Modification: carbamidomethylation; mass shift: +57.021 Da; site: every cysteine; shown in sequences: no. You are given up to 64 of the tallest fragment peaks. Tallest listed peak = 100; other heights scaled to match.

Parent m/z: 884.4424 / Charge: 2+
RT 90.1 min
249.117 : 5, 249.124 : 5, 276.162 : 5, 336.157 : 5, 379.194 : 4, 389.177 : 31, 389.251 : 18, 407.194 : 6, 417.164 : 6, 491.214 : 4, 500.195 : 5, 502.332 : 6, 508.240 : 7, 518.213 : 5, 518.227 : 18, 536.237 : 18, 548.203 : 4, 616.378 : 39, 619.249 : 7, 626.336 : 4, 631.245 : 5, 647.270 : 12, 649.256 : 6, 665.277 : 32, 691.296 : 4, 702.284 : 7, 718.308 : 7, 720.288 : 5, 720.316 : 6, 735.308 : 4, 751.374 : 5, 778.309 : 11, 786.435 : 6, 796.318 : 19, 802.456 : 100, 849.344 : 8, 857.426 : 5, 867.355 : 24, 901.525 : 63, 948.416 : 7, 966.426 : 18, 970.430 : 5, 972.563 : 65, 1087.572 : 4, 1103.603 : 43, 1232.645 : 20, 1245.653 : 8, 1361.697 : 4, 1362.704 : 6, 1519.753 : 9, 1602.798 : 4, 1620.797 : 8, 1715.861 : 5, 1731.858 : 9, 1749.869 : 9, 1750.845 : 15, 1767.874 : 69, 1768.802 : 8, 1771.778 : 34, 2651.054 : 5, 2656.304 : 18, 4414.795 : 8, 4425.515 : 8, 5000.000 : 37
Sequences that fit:
1. FTSAEEMAVWNLLTR [0.99]
Share of listed intensity explained: 68%
Bonds covered: 12 of 14
Precursor neutral mass: 1766.870 Da
Ion assignments:
249.117 : 5 <?>, 249.124 : 5 <b2>, 276.162 : 5 <?>, 336.157 : 5 <b3>, 379.194 : 4 <?>, 389.177 : 31 <?>, 389.251 : 18 <y3>, 407.194 : 6 <b4>, 417.164 : 6 <int. SAEE>, 491.214 : 4 <?>, 500.195 : 5 <?>, 502.332 : 6 <y4>, 508.240 : 7 <a5>, 518.213 : 5 <?>, 518.227 : 18 <b5-H2O>, 536.237 : 18 <b5>, 548.203 : 4 <?>, 616.378 : 39 <y5>, 619.249 : 7 <?>, 626.336 : 4 <?>, 631.245 : 5 <?>, 647.270 : 12 <b6-H2O>, 649.256 : 6 <?>, 665.277 : 32 <b6>, 691.296 : 4 <?>, 702.284 : 7 <?>, 718.308 : 7 <?>, 720.288 : 5 <?>, 720.316 : 6 <?>, 735.308 : 4 <?>, 751.374 : 5 <y13-H2O++>, 778.309 : 11 <b7-H2O>, 786.435 : 6 <?>, 796.318 : 19 <b7>, 802.456 : 100 <y6>, 849.344 : 8 <b8-H2O>, 857.426 : 5 <?>, 867.355 : 24 <b8>, 901.525 : 63 <y7>, 948.416 : 7 <b9-H2O>, 966.426 : 18 <b9>, 970.430 : 5 <?>, 972.563 : 65 <y8>, 1087.572 : 4 <?>, 1103.603 : 43 <y9>, 1232.645 : 20 <y10>, 1245.653 : 8 <?>, 1361.697 : 4 <y11>, 1362.704 : 6 <y11 isotope>, 1519.753 : 9 <y13>, 1602.798 : 4 <y14-H2O>, 1620.797 : 8 <y14>, 1715.861 : 5 <?>, 1731.858 : 9 <?>, 1749.869 : 9 <?>, 1750.845 : 15 <?>, 1767.874 : 69 <precursor>, 1768.802 : 8 <?>, 1771.778 : 34 <?>, 2651.054 : 5 <?>, 2656.304 : 18 <?>, 4414.795 : 8 <?>, 4425.515 : 8 <?>, 5000.000 : 37 <?>

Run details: The material is from Adineta vaga. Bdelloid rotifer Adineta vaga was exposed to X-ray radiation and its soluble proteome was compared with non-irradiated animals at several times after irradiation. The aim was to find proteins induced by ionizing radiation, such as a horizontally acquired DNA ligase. Conditions of this sample: material: whole animal soluble protein extract. For digestion, trypsin was used. Instrument used: timsTOF Pro.